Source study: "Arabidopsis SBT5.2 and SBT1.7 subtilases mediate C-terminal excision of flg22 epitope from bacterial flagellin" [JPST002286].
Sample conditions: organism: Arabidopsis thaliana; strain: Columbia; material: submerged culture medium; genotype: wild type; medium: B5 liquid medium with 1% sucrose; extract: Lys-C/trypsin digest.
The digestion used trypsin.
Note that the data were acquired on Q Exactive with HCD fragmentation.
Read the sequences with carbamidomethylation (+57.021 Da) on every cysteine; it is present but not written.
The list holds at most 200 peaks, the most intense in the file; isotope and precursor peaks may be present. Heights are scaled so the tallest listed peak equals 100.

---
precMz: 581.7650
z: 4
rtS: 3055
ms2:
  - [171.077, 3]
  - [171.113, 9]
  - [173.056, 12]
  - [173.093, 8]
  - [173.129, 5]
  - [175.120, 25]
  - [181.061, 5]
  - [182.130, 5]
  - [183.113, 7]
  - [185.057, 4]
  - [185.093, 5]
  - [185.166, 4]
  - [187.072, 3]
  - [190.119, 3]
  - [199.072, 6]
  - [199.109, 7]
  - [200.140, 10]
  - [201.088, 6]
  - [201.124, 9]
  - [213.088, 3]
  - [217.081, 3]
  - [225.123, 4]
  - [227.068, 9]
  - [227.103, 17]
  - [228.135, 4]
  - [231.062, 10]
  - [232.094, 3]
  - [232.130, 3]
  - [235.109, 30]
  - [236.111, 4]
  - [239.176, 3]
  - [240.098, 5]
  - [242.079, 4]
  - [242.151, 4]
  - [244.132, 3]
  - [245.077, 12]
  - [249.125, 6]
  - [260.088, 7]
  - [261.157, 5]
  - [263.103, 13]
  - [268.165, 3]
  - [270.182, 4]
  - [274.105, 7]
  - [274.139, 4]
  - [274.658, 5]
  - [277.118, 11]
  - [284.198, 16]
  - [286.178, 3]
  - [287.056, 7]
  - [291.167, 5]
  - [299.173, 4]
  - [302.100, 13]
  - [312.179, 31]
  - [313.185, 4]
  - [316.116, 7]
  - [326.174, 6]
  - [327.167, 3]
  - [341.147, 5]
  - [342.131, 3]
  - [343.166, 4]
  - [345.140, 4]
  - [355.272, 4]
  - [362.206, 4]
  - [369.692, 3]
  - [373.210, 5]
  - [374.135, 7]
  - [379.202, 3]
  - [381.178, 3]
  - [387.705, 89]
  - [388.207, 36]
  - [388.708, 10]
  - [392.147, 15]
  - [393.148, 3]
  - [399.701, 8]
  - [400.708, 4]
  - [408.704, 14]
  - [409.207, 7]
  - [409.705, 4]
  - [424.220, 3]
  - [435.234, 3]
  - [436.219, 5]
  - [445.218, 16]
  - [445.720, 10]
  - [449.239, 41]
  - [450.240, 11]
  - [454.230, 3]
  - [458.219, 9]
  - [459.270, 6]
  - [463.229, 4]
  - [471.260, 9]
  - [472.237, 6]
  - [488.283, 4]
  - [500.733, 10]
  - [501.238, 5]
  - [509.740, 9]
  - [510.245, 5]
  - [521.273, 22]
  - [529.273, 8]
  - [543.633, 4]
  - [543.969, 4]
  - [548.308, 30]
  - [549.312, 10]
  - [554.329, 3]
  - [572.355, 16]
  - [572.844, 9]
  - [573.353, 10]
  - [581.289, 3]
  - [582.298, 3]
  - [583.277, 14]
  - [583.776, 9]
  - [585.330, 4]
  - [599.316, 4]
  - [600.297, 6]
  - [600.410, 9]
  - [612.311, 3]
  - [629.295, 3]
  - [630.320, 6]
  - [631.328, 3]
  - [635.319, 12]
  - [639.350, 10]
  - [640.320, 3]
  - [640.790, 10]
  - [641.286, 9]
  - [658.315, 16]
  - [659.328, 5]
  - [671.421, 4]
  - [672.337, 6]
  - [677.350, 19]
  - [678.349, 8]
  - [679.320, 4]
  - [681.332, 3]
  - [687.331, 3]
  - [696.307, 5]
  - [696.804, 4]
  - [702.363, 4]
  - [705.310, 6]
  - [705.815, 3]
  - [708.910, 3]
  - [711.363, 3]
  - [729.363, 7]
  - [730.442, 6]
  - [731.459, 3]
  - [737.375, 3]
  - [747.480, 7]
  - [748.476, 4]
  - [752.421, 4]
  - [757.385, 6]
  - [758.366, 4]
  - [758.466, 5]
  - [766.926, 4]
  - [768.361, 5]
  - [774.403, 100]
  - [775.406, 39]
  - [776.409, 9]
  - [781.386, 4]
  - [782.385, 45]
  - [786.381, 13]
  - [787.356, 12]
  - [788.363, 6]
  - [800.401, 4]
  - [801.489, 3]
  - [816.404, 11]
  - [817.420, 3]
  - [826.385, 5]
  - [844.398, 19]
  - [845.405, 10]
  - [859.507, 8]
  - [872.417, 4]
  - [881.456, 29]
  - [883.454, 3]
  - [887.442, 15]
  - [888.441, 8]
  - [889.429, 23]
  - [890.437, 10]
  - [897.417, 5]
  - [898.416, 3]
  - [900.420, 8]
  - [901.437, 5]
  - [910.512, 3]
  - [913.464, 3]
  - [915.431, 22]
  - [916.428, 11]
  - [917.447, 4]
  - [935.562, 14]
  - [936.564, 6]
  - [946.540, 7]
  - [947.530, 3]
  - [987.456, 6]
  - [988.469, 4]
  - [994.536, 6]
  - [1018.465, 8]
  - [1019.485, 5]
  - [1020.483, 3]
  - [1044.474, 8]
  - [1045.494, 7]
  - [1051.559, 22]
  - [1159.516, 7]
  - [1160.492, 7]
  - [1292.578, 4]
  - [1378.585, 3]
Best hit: DGSIREWAEDFEDPEVHHR
Confidence: very strong, 99%
Precursor error: +2.4 ppm
Intensity explained: 56%
Measured neutral mass: 2323.031 Da
Labelled peaks: b(2) at 173.06, internal-AE-CO at 173.09, internal-SI-CO at 173.13, y(1) at 175.12, internal-SI-H2O at 183.11, internal-DP-CO at 185.09, internal-PE-CO at 199.11, internal-AE at 201.09, internal-SI at 201.12, internal-DP at 213.09, internal-ED-CO at 217.08, y(3)^2+ at 225.12, internal-ED-H2O at 227.07, internal-PE at 227.10, a(3) at 232.09, internal-DF-CO at 235.11, internal-DF-CO M+1 at 236.11, b(3)-H2O at 242.08, internal-ED at 245.08, internal-FE-CO at 249.13, b(3) at 260.09, internal-DF at 263.10, y(4)^2+ at 274.66, internal-FE at 277.12, y(2) at 312.18, y(2) M+1 at 313.19, internal-AED at 316.12, internal-PEV at 326.17, internal-EDP at 342.13, internal-EDF-H2O at 374.14, y(6)^2+ at 387.71, y(6)^2+ M+1 at 388.21, y(6)^2+ M+2 at 388.71, internal-EDF at 392.15, internal-EDF M+1 at 393.15, y(7)^2+ at 445.22, y(7)^2+ M+1 at 445.72, y(3) at 449.24, y(3) M+1 at 450.24, b(8)^2+ at 458.22, internal-PEVH at 463.23, y(8)-H2O^2+ at 500.73, y(8)-H2O^2+ M+1 at 501.24, y(8)^2+ at 509.74, y(8)^2+ M+1 at 510.25, b(5) at 529.27, y(4) at 548.31, y(4) M+1 at 549.31, a(6) at 630.32, a(6) M+1 at 631.33, y(10)^2+ at 640.79, y(10)^2+ M+1 at 641.29, b(6) at 658.32, y(5) at 677.35, y(5) M+1 at 678.35, y(11)-H2O^2+ at 696.31, y(11)-H2O^2+ M+1 at 696.80, y(11)^2+ at 705.31, y(11)^2+ M+1 at 705.82, y(6) at 774.40, y(6) M+1 at 775.41, y(6) M+2 at 776.41, a(7) at 816.40, b(7)-H2O at 826.39, b(7) at 844.40, b(7) M+1 at 845.41, a(8) at 887.44, a(8) M+1 at 888.44, y(7) at 889.43, y(7) M+1 at 890.44, b(8)-H2O at 897.42, b(8)-H2O M+1 at 898.42, b(8) at 915.43, b(8) M+1 at 916.43, y(8) at 1018.47, b(9) at 1044.47